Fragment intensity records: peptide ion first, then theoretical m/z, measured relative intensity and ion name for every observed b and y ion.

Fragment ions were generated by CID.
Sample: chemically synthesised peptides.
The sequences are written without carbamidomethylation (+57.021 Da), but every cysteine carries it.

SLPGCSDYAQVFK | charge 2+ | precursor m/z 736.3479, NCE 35
294.181	5 y2
298.176	1 b3
355.198	1 b4
378.208	1 y6^2
393.250	5 y3
435.721	1 y7^2
479.237	1 y8^2
515.228	3 b5
521.308	5 y4
559.253	3 y9^2
587.763	1 y10^2
592.345	5 y5
602.260	1 b6
636.290	999 y11^2
692.832	4 y12^2
717.287	2 b7
755.409	14 y6
870.436	7 y7
880.351	3 b8
951.388	3 b9
957.468	15 y8
1079.446	5 b10
1117.498	6 y9
1174.520	7 y10
1178.515	9 b11
1271.573	27 y11
1325.583	5 b12
1384.657	1 y12

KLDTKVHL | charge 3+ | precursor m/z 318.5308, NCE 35
121.597	1 b2^2
132.102	1 y1
135.084	1 y2^2
184.618	1 y3^2
229.634	4 b4^2
242.186	3 b2
248.666	1 y4^2
293.682	4 b5^2
299.190	648 y5^2
343.216	2 b6^2
357.213	999 b3
368.229	239 y3
411.745	192 b7^2
413.245	191 y7^2
458.261	5 b4
496.324	24 y4
586.356	1 b5
597.372	5 y5
712.399	1 y6

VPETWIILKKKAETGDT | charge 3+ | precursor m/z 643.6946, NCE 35
197.128	15 b2
235.092	6 y2
292.114	4 y3
326.171	16 b3
361.172	1 y7^2
393.162	18 y4
425.219	24 y8^2
427.219	18 b4
489.267	19 y9^2
522.204	10 y5
540.826	11 b9^2
545.809	32 y10^2
593.241	40 y6
602.351	25 y11^2
604.874	417 b10^2
613.298	23 b5
658.893	29 y12^2
668.921	20 b11^2
704.440	14 b12^2
721.336	43 y7
726.382	23 b6
751.932	55 y13^2
768.961	24 b13^2
802.456	334 y14^2
819.485	22 b14^2
839.466	20 b7
847.996	32 b15^2
849.431	79 y8
866.978	777 y15^2
905.509	149 b16^2
915.504	999 y16^2
952.550	9 b8
977.526	18 y9
1080.645	10 b9
1090.610	11 y10
1203.694	6 y11
1208.740	1 b10
1316.778	1 y12

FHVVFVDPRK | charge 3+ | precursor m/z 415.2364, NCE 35
143.071	2 b2^2
147.113	30 y1
152.111	1 y2^2
192.605	8 b3^2
200.637	999 y3^2
242.139	3 b4^2
258.150	72 y4^2
285.135	607 b2
303.214	40 y2
307.685	71 y5^2
315.674	22 b5^2
365.208	29 b6^2
381.219	185 y6^2
384.203	147 b3
400.267	869 y3
422.721	8 b7^2
430.753	106 y7^2
483.271	152 b4
515.294	190 y4
548.817	286 y9^2
549.298	286 b9^2
614.362	86 y5
630.340	360 b5
729.408	75 b6
761.430	102 y6
844.435	274 b7
860.499	15 y7
941.488	1 b8
959.567	1 y8

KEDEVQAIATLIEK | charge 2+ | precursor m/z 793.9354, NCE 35
258.145	242 b2
276.155	142 y2
373.172	160 b3
389.239	220 y3
394.250	2 y7^2
400.693	18 b7^2
457.235	74 b8^2
492.753	9 b9^2
493.798	4 y9^2
502.214	300 b4
502.324	300 y4
543.277	69 b10^2
543.332	69 y10^2
599.819	27 b11^2
601.283	340 b5
603.371	385 y5
607.853	1 y11^2
656.361	85 b12^2
665.367	12 y12^2
674.408	957 y6
720.883	29 b13^2
729.341	267 b6
787.492	323 y7
800.378	85 b7
858.529	774 y8
913.463	632 b8
984.500	263 b9
986.588	999 y9
1085.547	737 b10
1085.656	737 y10
1198.631	384 b11
1214.699	362 y11
1311.715	455 b12
1329.726	475 y12
1440.758	300 b13
1458.769	427 y13

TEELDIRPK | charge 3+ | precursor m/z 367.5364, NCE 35
122.586	1 y2^2
147.113	4 y1
231.098	109 b2
244.166	19 y2
257.179	999 y4^2
314.692	14 y5^2
360.140	22 b3
371.235	3 y6^2
400.267	15 y3
429.222	2 b7^2
435.756	527 y7^2
473.224	12 b4
477.748	3 b8^2
500.277	93 y8^2
513.351	18 y4
588.251	190 b5
628.378	15 y5
701.335	1 b6
741.462	1 y6
857.436	1 b7

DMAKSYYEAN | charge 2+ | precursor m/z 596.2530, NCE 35
204.098	51 y2
247.075	228 b2
267.123	25 b5^2
318.112	224 b3
333.140	66 y3
430.186	200 b7^2
437.701	228 y7^2
446.207	551 b4
473.219	169 y8^2
494.708	456 b8^2
496.204	508 y4
530.226	999 b9^2
533.239	228 b5
659.267	46 y5
696.302	597 b6
746.299	170 y6
859.365	365 b7
874.394	129 y7
945.431	193 y8
988.408	304 b8
1059.445	486 b9
1076.472	14 y9

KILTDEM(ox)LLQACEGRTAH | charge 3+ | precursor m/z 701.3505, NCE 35
227.114	27 y2
242.186	99 b2
271.146	51 y5^2
286.176	11 b5^2
328.162	33 y3
355.270	62 b3
415.682	41 y7^2
424.215	64 b7^2
451.201	103 y8^2
456.318	48 b4
484.263	61 y4
515.230	96 y9^2
537.299	51 b9^2
541.284	125 y5
571.345	214 b5
601.328	58 b10^2
628.314	58 y11^2
636.847	50 b11^2
670.327	239 y6
716.862	10 b12^2
766.353	154 y13^2
781.384	13 b13^2
823.867	58 y14^2
830.357	232 y7
847.423	68 b7
874.391	351 y15^2
887.945	77 b15^2
901.394	242 y8
930.933	999 y16^2
938.469	34 b16^2
960.507	180 b8
973.987	637 b17^2
987.475	676 y17^2
1029.453	157 y9
1073.591	72 b9
1142.537	22 y10
1201.650	26 b10
1255.621	7 y11
1272.687	23 b11
1432.717	2 b12
1561.760	3 b13
1646.726	4 y14
1747.774	1 y15

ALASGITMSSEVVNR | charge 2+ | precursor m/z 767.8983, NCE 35
256.166	17 b3
289.162	150 y2
343.198	26 b4
388.230	288 y3
400.219	82 b5
487.299	251 y4
511.750	2 y9^2
513.303	254 b6
568.292	9 y10^2
614.351	172 b7
616.341	168 y5
640.319	73 y12^2
675.838	212 y13^2
703.373	300 y6
732.380	20 y14^2
745.391	269 b8
790.405	672 y7
832.423	129 b9
919.455	36 b10
921.446	401 y8
1022.494	999 y9
1048.498	105 b11
1135.578	96 y10
1147.566	214 b12
1192.599	132 y11
1246.635	163 b13
1279.631	100 y12
1350.668	29 y13
1360.678	61 b14

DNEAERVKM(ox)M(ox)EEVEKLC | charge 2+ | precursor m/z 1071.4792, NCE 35
359.120	6 b3
420.228	91 y3
430.157	4 b4
527.233	2 y8^2
545.253	4 b9^2
549.270	51 y4
559.199	12 b5
600.751	2 y9^2
648.339	54 y5
714.333	13 y11^2
715.301	61 b6
747.814	36 b12^2
777.381	23 y6
792.383	38 y12^2
797.348	34 b13^2
814.369	109 b7
856.904	46 y13^2
861.869	155 b14^2
892.423	191 y14^2
906.424	37 y7
925.917	533 b15^2
942.464	195 b8
982.459	999 b16^2
1013.966	639 y16^2
1053.459	467 y8
1089.499	34 b9
1200.495	41 y9
1236.535	20 b10
1328.589	18 y10
1365.577	38 b11
1427.658	8 y11
1494.620	72 b12
1583.759	6 y12
1593.688	109 b13
1722.731	88 b14
1963.910	4 b16

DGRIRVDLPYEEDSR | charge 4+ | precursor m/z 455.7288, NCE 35
165.082	1 b3^2
173.056	5 b2
175.119	46 y1
189.093	5 y3^2
200.119	3 b5^3
221.624	2 b4^2
233.142	6 b6^3
253.614	56 y4^2
262.151	110 y2
271.484	5 b7^3
299.675	6 b5^2
309.179	92 b8^3
318.135	70 y5^2
329.157	10 b3
341.530	522 b9^3
349.209	28 b6^2
377.178	299 y3
406.722	81 b7^2
448.193	6 y7^2
460.225	4 y11^3
506.221	632 y4
511.791	222 b9^2
520.255	45 b13^3
549.265	20 b14^3
549.953	26 y13^3
593.322	999 b10^2
598.342	10 b5
635.263	224 y5
657.844	652 b11^2
697.410	3 b6
722.365	10 b12^2
746.376	2 y12^2
798.326	17 y6
812.437	4 b7
823.394	1 b14^2
824.426	1 y13^2
895.379	1 y7
925.521	1 b8